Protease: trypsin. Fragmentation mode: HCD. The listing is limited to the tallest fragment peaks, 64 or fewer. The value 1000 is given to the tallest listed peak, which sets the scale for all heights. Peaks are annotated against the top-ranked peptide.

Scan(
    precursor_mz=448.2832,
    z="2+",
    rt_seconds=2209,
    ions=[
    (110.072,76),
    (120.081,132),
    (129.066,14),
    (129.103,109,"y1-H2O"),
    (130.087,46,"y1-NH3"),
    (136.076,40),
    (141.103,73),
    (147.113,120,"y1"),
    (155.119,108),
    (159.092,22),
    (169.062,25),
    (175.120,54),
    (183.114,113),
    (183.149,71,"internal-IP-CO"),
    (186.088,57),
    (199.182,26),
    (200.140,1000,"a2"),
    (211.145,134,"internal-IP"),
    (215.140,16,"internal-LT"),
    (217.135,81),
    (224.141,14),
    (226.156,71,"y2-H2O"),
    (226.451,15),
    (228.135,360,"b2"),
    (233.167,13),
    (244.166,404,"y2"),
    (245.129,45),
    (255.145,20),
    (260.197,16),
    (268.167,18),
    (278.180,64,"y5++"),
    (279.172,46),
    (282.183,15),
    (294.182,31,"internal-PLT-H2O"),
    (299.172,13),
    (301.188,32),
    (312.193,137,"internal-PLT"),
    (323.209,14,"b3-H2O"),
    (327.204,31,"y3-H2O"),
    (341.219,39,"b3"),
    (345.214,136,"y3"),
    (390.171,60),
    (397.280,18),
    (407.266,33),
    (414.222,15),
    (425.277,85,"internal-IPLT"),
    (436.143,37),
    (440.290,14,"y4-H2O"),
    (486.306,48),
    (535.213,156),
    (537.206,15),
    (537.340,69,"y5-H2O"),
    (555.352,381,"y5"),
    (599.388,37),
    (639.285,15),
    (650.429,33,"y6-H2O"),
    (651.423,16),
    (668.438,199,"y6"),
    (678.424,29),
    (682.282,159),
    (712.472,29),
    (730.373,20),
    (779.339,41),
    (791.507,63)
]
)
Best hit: NIIPLTPK (very high)
Calculated monoisotopic mass: 894.5539 Da; Precursor mass error: -2.2 ppm; Intensity explained: 66%; Observed mass: 894.552 Da; Order not fixed by the main ion series: N1-I2, P4-L5
Probably co-isolated: GQLITLPR, charge 2, m/z 449.28; its peaks: 175.120: y1 | 186.088: b2 | 299.172: b3 | 486.306: y4 | 599.388: y5 | 712.472: y6